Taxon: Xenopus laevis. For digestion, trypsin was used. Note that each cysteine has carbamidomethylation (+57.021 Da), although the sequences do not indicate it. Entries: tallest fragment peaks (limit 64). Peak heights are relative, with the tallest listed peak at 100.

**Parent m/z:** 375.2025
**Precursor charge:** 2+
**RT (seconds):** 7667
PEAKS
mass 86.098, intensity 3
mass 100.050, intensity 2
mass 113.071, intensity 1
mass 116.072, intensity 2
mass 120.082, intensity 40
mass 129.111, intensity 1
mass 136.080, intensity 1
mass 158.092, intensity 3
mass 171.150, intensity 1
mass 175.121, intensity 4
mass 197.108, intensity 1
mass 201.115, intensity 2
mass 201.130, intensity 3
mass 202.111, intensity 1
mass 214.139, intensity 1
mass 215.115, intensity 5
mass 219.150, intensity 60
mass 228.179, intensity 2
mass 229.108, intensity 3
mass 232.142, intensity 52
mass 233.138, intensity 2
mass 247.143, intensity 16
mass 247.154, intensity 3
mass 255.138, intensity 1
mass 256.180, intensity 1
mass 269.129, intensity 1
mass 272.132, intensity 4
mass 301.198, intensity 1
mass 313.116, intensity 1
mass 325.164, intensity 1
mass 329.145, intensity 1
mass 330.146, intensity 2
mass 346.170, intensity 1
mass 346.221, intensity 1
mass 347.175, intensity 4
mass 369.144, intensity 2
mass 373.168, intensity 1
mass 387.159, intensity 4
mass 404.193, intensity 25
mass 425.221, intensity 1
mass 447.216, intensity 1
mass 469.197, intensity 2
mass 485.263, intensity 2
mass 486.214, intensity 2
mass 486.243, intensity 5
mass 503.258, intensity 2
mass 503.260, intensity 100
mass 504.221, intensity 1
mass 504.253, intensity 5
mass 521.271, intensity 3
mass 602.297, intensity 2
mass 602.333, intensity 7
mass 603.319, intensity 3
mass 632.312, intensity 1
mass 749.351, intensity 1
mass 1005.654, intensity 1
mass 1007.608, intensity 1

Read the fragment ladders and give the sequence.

The precursor has m/z 375.2025 and charge 2+, which gives a neutral mass of 748.390 Da.

y series from the C-terminal end, starting value H2O + H+ (19.018):
y1 175.121: +156.103 = R
y2 232.142: +57.021 = G
y3 347.175: +115.033 = D
y4 404.193: +57.018 = G
y5 503.258: +99.065 = V
y6 602.333: +99.075 = V
Remainder from the last y ion to MH+: 147.06 = F

For the b series, read from the N-terminus and start from a proton (1.007):
b2 247.143: +246.136 = maybe F + V; order not shown
b3 346.221: +99.078 = V

Spectrum assigned to FVVGDGR (calc. 748.387 Da).

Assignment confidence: very high
Explained peaks:
| m/z | ion |
|---|---|
| 120.082 | imm. F |
| 158.092 | y1-NH3 |
| 175.121 | y1 |
| 215.115 | y2-NH3 |
| 219.150 | a2 |
| 232.142 | y2 |
| 247.143 | b2 |
| 272.132 | internal VGD |
| 329.145 | internal VGDG |
| 330.146 | y3-NH3 |
| 346.221 | b3 |
| 347.175 | y3 |
| 387.159 | y4-NH3 |
| 404.193 | y4 |
| 485.263 | y5-H2O |
| 486.243 | y5-NH3 |
| 503.258 | y5 |
| 602.333 | y6 |